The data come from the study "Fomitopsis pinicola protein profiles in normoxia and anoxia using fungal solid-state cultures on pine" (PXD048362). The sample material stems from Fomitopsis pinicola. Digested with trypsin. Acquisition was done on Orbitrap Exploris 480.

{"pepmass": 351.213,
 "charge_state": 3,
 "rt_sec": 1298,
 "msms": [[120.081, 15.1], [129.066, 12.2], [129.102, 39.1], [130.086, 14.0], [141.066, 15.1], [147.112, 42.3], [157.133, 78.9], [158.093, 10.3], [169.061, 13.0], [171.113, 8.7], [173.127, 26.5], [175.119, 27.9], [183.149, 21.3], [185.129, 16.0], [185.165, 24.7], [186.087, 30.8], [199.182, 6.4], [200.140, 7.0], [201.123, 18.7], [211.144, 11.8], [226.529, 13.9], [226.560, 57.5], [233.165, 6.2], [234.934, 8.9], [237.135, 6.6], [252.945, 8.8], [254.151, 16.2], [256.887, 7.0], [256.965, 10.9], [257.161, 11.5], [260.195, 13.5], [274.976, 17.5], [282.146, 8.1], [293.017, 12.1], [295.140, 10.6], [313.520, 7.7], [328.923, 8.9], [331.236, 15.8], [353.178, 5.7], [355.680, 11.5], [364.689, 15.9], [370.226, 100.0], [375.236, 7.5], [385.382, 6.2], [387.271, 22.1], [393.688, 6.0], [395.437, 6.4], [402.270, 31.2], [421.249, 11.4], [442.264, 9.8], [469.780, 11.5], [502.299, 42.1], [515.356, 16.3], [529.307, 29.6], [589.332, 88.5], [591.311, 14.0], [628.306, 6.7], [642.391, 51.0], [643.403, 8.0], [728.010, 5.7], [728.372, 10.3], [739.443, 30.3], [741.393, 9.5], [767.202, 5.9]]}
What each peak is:
* 370.23 = y6^2
* 157.13 = a2
* 642.39 = y5
* 147.11 = y1
* 129.10 = y1-H2O
* 739.44 = y6
* 529.31 = y4
* 185.13 = b2
* 130.09 = y1-NH3
Sequences that fit: {"ALGAPLERPK": "very strong, 98%"}
Share of listed intensity explained: 32% | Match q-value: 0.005 | Residues whose order the peaks leave open: A1-L2, G3-A4, E7-P9